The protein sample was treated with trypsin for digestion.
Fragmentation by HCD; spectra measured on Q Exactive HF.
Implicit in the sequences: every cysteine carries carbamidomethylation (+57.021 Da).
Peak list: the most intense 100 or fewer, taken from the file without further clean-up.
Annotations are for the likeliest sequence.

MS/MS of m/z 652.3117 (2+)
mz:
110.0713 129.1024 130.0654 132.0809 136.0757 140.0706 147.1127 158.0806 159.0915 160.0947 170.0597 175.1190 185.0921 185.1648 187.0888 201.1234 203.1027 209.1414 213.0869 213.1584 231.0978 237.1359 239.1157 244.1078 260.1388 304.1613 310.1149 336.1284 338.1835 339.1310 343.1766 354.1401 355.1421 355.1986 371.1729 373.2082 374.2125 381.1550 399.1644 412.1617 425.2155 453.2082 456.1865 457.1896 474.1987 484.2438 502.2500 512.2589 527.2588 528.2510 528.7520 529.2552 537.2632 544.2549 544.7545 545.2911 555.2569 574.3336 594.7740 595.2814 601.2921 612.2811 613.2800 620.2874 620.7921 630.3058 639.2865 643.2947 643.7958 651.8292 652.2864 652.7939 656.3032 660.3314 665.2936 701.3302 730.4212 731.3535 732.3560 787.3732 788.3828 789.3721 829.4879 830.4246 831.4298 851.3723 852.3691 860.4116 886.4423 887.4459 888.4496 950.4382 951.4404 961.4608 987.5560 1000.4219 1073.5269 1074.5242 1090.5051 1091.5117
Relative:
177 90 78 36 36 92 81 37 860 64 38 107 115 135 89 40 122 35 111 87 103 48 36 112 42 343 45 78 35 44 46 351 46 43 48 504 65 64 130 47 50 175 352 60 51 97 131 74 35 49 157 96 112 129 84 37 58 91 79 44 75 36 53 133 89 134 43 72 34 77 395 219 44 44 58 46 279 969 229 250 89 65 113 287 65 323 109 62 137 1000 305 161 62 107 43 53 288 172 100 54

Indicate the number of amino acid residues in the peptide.
It has 11 residues.

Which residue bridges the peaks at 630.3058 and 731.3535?
Gap: 101.0477 | Match: threonine (T) | Residue mass: 101.0477

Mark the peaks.
y1 +K 147.11, y3 +PE 373.21, y4 +E 502.25, y5 +Q 630.31, y6 +T 731.35, y7 +V 830.42, y8 +G 887.45, y9 +W 1073.53, y9++ 537.26, b2 +ET 231.10, b4 +WG 474.20, y1-H2O 129.10, y3-H2O 355.20, y4-H2O 484.24, y5-NH3 613.28, y9-NH3++ 528.75, b2-H2O 213.09, b3-H2O 399.16, b4-H2O 456.19, b5-H2O 555.26, b6-H2O 656.30, a2 203.10, int VT 201.12, int WG 244.11, int WGV 343.18, Imm-W 159.09, Imm-W 13C 160.09, y3 13C 374.21, b4-H2O 13C 457.19, y9-NH3++ 13C 529.26, y6 13C 732.36, y7 13C 831.43, y8 13C 888.45, y9 13C 1074.52

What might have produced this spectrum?
#1 ETWGVTQEPEK | 0.99
Looks chimeric with: DTHVWM[+15.9949]VDER, 2+, precursor 652.29. Ions: y1 175.12, y2 304.16, b3 354.14, b4 453.21, b5 639.29, y5 665.29, y6 851.37, y7 950.44, b8 1000.42